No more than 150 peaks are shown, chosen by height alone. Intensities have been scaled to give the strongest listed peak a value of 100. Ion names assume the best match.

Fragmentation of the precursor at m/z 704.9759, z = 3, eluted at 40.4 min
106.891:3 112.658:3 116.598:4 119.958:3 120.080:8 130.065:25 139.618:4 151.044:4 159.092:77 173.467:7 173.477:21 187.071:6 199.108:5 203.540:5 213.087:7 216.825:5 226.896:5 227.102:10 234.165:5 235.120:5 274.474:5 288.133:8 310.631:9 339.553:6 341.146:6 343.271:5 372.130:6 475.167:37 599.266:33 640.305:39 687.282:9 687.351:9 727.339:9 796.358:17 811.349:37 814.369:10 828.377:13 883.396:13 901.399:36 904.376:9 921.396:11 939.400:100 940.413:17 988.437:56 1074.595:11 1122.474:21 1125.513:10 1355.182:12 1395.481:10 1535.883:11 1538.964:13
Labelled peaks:
y6 640.305
y7 727.339
y8 814.369
y9 901.399
y10 988.437
b2 199.108
b6 599.266
b8 811.349
b9 939.400
y8-H2O 796.358
y9-H2O 883.396
b9-H2O 921.396
internal-PD 213.087
internal-PE 227.102
internal-PH 235.120
internal-PDQ 341.146
W immonium 159.092
Best candidate: TPSPESPDQWSSSSPHSNVS
Chance of being right: 90%
PTMs: none | Monoisotopic mass: 2111.9032 Da | Intensity explained: 59% | Cleavages seen: 9 of 19 | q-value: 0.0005 | Protein match: Neurogenic locus notch homolog protein 1 (NOTCH1, P46531) | Location: 2511-2530 | Neutral mass: 2111.906 Da | Residues the ladder does not order: T1-P2, S3-S6, P7-D8, P15-S20

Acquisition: The sample derives from Homo sapiens. Conditions of this sample: material: B lymphoblastoid cells (EBV-transformed), HLA-DQ8 immunopurified peptides; extract: anti-HLA-DQ immunoaffinity, acid elution. No digest: the peptides were measured without adding a protease. MS used: Orbitrap Fusion.